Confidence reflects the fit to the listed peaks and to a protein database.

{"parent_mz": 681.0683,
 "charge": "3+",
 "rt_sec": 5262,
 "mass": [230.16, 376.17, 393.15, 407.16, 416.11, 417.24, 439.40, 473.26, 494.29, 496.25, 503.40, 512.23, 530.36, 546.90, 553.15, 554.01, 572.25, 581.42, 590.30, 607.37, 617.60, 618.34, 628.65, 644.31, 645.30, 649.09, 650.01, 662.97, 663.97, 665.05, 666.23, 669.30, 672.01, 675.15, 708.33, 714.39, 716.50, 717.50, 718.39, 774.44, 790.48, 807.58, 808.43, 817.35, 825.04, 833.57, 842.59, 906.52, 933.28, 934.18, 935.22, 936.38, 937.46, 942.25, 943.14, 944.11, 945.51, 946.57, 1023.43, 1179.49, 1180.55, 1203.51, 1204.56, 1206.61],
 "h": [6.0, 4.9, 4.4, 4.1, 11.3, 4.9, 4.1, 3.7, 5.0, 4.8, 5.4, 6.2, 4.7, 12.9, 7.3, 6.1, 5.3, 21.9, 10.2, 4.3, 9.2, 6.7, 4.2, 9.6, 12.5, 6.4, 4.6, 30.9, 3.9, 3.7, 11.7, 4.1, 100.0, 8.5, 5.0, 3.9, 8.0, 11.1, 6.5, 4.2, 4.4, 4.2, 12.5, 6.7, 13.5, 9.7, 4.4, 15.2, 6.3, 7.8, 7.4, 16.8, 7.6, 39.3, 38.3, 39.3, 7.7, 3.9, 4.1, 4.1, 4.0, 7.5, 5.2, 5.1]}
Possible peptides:
* [+229.1629]-YTLTVENNSGK[+229.1629]K[+229.1629]	90%
Precursor mass error: +0.3 ppm; Matched intensity: 16%; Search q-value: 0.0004; Taxon: Mus musculus; Order taken from the database: N7-S9, G10-K11
Annotated peaks:
y1: 376.17
y3: 790.48
y10++: 774.44
b1: 393.15
b2: 494.29
b3: 607.37
b4: 708.33
b5: 807.58
b6: 936.38
b11++: 833.57
y2-NH3: 716.50
b3-NH3: 590.30
b9-H2O++ or y7++: 617.60
precursor-H2O+++: 675.15
b6 isotope: 937.46

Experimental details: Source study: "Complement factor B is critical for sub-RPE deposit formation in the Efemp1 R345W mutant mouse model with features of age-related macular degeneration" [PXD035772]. Derived from Mus musculus. The proteins had been digested by trypsin. The mass spectrometer used was Orbitrap Fusion Lumos, with CID as the fragmentation method. Fragments were measured at unit resolution, so match them within 0.5 m/z.